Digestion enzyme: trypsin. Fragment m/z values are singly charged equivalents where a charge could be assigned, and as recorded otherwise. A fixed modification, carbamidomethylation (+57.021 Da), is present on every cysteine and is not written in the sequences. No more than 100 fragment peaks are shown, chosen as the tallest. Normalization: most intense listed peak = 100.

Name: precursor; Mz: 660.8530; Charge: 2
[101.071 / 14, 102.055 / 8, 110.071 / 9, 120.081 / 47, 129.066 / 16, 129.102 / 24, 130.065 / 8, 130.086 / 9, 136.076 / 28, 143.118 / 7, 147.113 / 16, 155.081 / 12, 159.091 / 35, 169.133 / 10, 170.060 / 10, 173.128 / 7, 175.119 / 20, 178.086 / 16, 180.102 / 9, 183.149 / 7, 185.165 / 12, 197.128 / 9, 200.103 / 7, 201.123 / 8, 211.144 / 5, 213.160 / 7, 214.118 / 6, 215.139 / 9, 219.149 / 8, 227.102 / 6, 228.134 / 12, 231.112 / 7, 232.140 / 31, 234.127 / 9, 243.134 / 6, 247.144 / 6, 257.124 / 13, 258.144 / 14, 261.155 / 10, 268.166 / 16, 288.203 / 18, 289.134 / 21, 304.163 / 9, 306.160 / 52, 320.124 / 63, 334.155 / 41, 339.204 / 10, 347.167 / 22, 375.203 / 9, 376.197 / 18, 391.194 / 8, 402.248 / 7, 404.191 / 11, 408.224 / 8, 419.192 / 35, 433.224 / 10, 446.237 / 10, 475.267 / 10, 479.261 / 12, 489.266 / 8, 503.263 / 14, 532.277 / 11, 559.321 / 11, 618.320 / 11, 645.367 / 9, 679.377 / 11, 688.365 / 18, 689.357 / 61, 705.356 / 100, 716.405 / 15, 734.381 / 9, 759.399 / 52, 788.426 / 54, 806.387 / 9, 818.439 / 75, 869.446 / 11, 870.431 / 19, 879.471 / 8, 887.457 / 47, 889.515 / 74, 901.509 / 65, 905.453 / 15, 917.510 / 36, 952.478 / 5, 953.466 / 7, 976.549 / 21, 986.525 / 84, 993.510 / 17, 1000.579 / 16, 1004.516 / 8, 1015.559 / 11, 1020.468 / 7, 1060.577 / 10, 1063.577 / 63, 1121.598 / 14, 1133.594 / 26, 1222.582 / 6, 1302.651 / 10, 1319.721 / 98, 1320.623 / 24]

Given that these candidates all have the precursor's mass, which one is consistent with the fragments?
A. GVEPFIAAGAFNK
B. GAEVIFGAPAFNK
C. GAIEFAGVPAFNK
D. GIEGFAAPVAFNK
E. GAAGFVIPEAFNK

The peptide is GAAGFVIPEAFNK (E). b and y ions matched: 5 for A, 6 for B, 5 for C, 4 for D and 13 for E.

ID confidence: almost certain
Fragment ions:
mz,ion
101.071,a2
102.055,imm(E)
120.081,imm(F)
129.066,b2
129.102,y1-H2O
130.086,y1-NH3
147.113,y1
200.103,b3
257.124,b4
261.155,y2
376.197,a5
391.194,y3-NH3
404.191,b5
408.224,y3
475.267,a6
479.261,y4
503.263,b6
705.356,y6
818.439,y7
917.510,y8
1121.598,y10